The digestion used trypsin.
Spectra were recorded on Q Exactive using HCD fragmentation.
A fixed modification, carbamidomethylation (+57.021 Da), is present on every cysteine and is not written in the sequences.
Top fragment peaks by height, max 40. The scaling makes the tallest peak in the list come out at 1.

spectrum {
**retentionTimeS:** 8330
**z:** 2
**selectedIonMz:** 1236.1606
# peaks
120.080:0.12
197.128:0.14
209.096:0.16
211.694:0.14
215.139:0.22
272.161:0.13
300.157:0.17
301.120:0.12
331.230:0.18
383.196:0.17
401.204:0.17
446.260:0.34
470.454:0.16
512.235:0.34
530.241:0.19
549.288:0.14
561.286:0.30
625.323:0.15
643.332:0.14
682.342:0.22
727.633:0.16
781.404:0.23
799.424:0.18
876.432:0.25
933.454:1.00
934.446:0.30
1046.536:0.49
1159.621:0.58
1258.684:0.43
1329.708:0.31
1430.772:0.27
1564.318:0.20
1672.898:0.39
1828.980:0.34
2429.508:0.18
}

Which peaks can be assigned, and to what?
  331.23 y3
  446.26 y4
  561.29 y5
  876.43 y8
  933.45 y9
  1046.54 y10
  1159.62 y11
  1258.68 y12
  1329.71 y13
  1430.77 y14
  1672.90 y16
  1828.98 y18
  530.24 b5
  643.33 b6
  799.42 b8
  512.24 b5-H2O
  625.32 b6-H2O
  682.34 b7-H2O
  781.40 b8-H2O
  215.14 a2
  272.16 internal TLG
  300.16 internal LAD
  401.20 internal LADT

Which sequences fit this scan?
ELADTLGVELTAVLLGSEVDDLAK (almost certain)